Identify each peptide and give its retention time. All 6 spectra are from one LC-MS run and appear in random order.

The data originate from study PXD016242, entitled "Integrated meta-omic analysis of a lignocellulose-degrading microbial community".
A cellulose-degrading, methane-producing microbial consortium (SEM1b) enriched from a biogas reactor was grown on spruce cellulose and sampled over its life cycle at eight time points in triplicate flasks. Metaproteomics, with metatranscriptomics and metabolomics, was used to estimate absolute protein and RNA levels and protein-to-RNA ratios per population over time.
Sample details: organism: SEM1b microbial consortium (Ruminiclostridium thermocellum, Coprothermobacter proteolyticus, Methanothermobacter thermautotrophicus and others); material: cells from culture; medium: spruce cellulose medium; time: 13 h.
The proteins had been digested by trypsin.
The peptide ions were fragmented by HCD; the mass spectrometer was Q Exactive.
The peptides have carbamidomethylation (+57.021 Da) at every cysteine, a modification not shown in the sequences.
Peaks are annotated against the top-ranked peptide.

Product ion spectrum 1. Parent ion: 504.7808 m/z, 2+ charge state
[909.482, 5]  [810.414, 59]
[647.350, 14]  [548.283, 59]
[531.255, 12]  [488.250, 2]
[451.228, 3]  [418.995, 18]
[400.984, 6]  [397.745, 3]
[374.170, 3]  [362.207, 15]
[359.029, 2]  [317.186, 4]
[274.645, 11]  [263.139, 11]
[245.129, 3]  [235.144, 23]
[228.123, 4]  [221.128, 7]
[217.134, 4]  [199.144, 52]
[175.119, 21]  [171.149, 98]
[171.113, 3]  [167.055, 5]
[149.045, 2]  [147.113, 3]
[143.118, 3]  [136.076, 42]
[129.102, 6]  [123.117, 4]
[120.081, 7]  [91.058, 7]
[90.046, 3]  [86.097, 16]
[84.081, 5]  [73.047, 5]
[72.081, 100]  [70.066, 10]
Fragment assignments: 175.119 [y1 +R], 451.228 [y3 +FE], 548.283 [y4 +P], 274.645 [y4^2+], 647.350 [y5 +V], 810.414 [y6 +Y], 909.482 [y7 +V], 199.144 [b2 +VV], 362.207 [b3 +Y], 531.255 [y4-17], 171.149 [a2], 217.134 [internal PF-28], 235.144 [internal VY-28], 245.129 [internal PF], 263.139 [internal VY], 374.170 [internal PFE], 70.066 [imm. P], 72.081 [imm. V], 120.081 [imm. F], 136.076 [imm. Y]
Potential peptides:
1. VVYVPFER 99%
Eluted at 25.7 min

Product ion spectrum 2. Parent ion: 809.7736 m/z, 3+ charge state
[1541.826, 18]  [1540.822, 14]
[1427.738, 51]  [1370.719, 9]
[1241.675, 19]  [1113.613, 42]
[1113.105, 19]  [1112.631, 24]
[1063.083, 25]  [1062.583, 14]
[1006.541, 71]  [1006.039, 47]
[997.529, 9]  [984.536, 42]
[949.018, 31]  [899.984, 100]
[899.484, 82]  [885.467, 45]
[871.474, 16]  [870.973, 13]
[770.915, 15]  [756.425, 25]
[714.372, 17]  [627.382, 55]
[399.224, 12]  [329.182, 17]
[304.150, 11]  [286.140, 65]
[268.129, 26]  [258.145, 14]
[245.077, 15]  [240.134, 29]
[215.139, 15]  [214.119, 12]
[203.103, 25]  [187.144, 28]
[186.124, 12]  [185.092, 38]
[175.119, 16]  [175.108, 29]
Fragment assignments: 175.119 [y1 +R], 627.382 [y5], 756.425 [y6 +E], 885.467 [y7 +E], 984.536 [y8 +V], 1112.631 [y9 +K], 1241.675 [y10 +E], 1370.719 [y11 +E], 1427.738 [y12 +G], 714.372 [y12^2+], 1540.822 [y13 +L], 770.915 [y13^2+], 870.973 [y15^2+ +SL], 899.484 [y16^2+ +G], 949.018 [y17^2+ +V], 1113.105 [y20^2+ +TLN], 203.103 [b2 +TT], 304.150 [b3 +T], 1006.039 [b19^2+], 1062.583 [b20^2+ +I], 185.092 [b2-18], 286.140 [b3-18], 399.224 [b4-18], 997.529 [b19-17^2+], 175.108 [a2], 186.124 [internal NV-28], 187.144 [internal TL-28], 214.119 [internal NV], 215.139 [internal TL], 240.134 [internal EK-18], 258.145 [internal EK], 329.182 [internal TLN], 871.474 [y15^2+ 13C], 899.984 [y16^2+ 13C], 1006.541 [b19^2+ 13C], 1063.083 [b20^2+ 13C], 1113.613 [y20^2+ 13C], 1541.826 [y13 13C]
Potential peptides:
1. TTTLNVGSLLGEEKVEEPLIER 99%
Eluted at 39.6 min

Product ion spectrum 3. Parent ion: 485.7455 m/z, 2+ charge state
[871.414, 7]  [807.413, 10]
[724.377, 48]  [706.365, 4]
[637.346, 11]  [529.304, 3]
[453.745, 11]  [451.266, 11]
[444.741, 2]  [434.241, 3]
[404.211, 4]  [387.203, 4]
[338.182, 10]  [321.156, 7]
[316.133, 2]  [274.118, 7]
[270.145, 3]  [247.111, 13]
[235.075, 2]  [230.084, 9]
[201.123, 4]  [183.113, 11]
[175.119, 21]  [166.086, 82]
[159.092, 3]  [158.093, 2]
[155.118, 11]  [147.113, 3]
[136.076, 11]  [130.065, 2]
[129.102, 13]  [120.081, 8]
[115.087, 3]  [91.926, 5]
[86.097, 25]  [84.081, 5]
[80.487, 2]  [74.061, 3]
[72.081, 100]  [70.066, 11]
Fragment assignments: 175.119 [y1 +R], 338.182 [y2 +Y], 451.266 [y3 +L], 637.346 [y4 +W], 724.377 [y5 +S], 871.414 [y6 +M(+15.99)], 247.111 [b2 +VM(+15.99)], 158.093 [y1-17], 321.156 [y2-17], 434.241 [y3-17], 706.365 [y5-18], 807.413 [y6-64], 183.113 [b2-64], 270.145 [b3-64], 316.133 [b3-18], 453.745 [p-64^2+], 235.075 [internal M(+15.99)S], 274.118 [internal SW], 387.203 [internal SWL], 72.081 [imm. V], 86.097 [imm. L/I], 136.076 [imm. Y], 159.092 [imm. W]
Potential peptides:
1. VM(+15.99)SWLYR 99%
Eluted at 20.8 min

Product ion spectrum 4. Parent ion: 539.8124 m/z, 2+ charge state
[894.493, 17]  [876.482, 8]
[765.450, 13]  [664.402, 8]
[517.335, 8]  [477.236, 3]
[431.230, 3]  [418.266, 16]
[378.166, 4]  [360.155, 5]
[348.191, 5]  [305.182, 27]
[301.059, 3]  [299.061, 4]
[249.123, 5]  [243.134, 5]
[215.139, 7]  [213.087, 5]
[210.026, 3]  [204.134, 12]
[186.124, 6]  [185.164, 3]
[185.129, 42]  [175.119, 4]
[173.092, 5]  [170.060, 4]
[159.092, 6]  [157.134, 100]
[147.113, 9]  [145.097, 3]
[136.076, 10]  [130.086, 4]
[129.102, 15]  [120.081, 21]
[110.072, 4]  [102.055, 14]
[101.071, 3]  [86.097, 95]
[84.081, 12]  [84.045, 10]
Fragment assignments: 147.113 [y1 +K], 204.134 [y2 +G], 305.182 [y3 +T], 418.266 [y4 +L], 517.335 [y5 +V], 664.402 [y6 +F], 765.450 [y7 +T], 894.493 [y8 +E], 185.129 [b2 +AL], 129.102 [y1-18], 130.086 [y1-17], 186.124 [y2-18], 876.482 [y8-18], 157.134 [a2], 215.139 [internal LT], 243.134 [internal LE], 249.123 [internal TF], 348.191 [internal TFV], 360.155 [internal ETF-18], 378.166 [internal ETF], 477.236 [internal ETFV], 84.045 [imm. E-18], 84.081 [imm. K-17], 86.097 [imm. L/I], 102.055 [imm. E], 120.081 [imm. F]
Potential peptides:
1. ALETFVLTGK 99%
Eluted at 28.9 min

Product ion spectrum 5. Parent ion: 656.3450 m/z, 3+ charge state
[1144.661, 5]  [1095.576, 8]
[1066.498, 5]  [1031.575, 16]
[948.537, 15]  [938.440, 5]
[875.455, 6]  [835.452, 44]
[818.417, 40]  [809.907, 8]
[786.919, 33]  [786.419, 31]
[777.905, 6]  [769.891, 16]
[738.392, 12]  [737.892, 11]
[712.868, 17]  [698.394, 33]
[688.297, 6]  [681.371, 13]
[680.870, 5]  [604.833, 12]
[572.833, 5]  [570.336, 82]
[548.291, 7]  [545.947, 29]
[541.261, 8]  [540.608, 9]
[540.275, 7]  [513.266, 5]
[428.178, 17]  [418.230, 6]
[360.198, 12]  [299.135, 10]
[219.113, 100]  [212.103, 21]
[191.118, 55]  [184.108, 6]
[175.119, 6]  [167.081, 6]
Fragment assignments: 175.119 [y1 +R], 360.198 [y4 +GGA], 570.336 [y6 +PL], 698.394 [y7 +Q], 835.452 [y8 +H], 418.230 [y8^2+], 948.537 [y9 +I], 1095.576 [y10 +M(+15.99)], 548.291 [y10^2+], 604.833 [y11^2+ +I], 712.868 [y13^2+ +SE], 769.891 [y14^2+ +N], 818.417 [y15^2+ +P], 545.947 [y15^3+], 219.113 [b2 +FA], 681.371 [y7-17], 1031.575 [y10-64], 1144.661 [y11-64], 572.833 [y11-64^2+], 680.870 [y13-64^2+], 737.892 [y14-64^2+], 786.419 [y15-64^2+], 809.907 [y15-17^2+], 191.118 [a2], 184.108 [internal PN-28], 212.103 [internal PN], 299.135 [internal PNS], 428.178 [internal PNSE], 541.261 [internal PNSEI], 688.297 [internal PNSEIM(+15.99)], 738.392 [y14-64^2+ 13C], 786.919 [y15-64^2+ 13C]
Potential peptides:
1. FALPNSEIM(+15.99)IHQPLGGAR 99%
Eluted at 29.1 min

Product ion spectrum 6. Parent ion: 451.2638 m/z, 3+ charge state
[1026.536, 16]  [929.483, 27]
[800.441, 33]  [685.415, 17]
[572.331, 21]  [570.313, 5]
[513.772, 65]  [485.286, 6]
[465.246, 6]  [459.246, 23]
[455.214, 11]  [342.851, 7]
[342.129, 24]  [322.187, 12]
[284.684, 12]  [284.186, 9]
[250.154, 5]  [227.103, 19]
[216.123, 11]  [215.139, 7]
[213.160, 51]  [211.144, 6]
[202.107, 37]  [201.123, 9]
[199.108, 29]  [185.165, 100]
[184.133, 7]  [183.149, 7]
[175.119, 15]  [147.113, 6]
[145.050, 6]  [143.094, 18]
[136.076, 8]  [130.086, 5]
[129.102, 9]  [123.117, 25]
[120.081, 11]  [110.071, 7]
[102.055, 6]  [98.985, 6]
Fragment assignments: 175.119 [y1 +R], 322.187 [y2 +F], 459.246 [y3 +H], 572.331 [y4 +L], 685.415 [y5 +L], 800.441 [y6 +D], 929.483 [y7 +E], 465.246 [y7^2+], 1026.536 [y8 +P], 513.772 [y8^2+], 342.851 [y8^3+], 570.313 [y9^2+ +L], 213.160 [b2 +IV], 185.165 [a2], 183.149 [internal LP-28], 199.108 [internal PE-28], 211.144 [internal LP], 227.103 [internal PE], 342.129 [internal PED], 455.214 [internal LPED], 102.055 [imm. E], 110.071 [imm. H], 120.081 [imm. F]
Potential peptides:
1. IVLPEDLLHFR 99%
Eluted at 41.4 min